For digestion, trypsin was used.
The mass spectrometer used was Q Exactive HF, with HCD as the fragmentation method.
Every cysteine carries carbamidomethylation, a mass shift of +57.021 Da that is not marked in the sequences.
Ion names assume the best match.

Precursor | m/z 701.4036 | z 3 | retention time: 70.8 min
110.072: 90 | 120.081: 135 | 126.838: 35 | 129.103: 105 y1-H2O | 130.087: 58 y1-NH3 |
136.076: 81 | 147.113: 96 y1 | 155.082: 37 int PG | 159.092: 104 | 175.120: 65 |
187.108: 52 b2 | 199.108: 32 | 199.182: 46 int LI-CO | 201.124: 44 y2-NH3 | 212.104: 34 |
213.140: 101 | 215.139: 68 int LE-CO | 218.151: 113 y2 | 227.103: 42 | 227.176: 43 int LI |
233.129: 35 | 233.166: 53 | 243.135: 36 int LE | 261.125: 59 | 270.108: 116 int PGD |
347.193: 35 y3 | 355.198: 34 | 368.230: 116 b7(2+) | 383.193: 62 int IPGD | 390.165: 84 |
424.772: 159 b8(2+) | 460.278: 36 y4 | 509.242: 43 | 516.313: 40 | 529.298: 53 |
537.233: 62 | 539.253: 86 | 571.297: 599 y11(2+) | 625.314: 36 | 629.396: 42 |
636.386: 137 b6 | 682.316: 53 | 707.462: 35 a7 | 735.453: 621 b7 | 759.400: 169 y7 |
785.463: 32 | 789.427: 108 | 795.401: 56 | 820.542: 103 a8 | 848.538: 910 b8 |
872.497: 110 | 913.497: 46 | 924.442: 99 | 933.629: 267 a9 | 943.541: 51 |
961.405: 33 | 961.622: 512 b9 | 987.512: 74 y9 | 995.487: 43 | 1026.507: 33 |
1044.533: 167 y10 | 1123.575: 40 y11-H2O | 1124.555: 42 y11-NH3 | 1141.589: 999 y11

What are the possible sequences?
SVRPPVVLIPGDLGNQLEAK
How sure: almost certain, 99%
Alternatives: none close